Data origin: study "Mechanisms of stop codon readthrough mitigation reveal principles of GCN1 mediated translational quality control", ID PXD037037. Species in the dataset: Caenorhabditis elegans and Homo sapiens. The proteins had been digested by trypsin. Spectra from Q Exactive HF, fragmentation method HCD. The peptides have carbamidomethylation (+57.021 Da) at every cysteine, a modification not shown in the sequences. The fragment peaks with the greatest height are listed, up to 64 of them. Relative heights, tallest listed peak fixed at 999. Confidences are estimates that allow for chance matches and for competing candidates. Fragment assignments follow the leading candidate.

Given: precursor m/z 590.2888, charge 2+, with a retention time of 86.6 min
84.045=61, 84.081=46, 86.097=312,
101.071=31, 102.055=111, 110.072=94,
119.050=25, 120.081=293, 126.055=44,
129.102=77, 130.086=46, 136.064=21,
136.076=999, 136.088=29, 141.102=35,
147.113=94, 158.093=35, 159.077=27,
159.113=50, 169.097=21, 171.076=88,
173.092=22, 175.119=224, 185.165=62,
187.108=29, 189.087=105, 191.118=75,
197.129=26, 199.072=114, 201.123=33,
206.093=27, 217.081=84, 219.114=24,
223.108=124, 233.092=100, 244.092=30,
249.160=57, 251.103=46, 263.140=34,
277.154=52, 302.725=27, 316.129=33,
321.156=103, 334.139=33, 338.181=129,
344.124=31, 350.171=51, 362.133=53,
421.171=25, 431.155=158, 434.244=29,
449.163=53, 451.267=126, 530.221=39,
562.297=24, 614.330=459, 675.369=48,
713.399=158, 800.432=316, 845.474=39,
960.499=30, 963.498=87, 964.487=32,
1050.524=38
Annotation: 175.119 -> y1 +R | 338.181 -> y2 +Y | 451.267 -> y3 +I | 614.330 -> y4 +Y | 713.399 -> y5 +V | 800.432 -> y6 +S | 963.498 -> y7 +Y | 1050.524 -> y8 +S | 217.081 -> b2 +ES | 158.093 -> y1-NH3 | 321.156 -> y2-NH3 | 434.244 -> y3-NH3 | 199.072 -> b2-H2O | 362.133 -> b3-H2O | 449.163 -> b4-H2O | 102.055 -> a1 | 189.087 -> a2 | 159.113 -> int SV-CO | 169.097 -> int SV-H2O | 187.108 -> int SV | 223.108 -> int SY-CO | 233.092 -> int SY-H2O | 249.160 -> int YI-CO | 251.103 -> int SY | 263.140 -> int VY | 277.154 -> int YI | 350.171 -> int YSV | 84.045 -> imm(E-H2O) | 86.097 -> imm(L/I) | 136.076 -> imm(Y)
Rank 1: ESYSVYIYR
Estimated confidence: 99%
Runners-up: n/a
Modifications: none; Monoisotopic mass: 1178.5608 Da; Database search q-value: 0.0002; Neutral mass: 1178.563 Da; Residues whose order the peaks leave open: none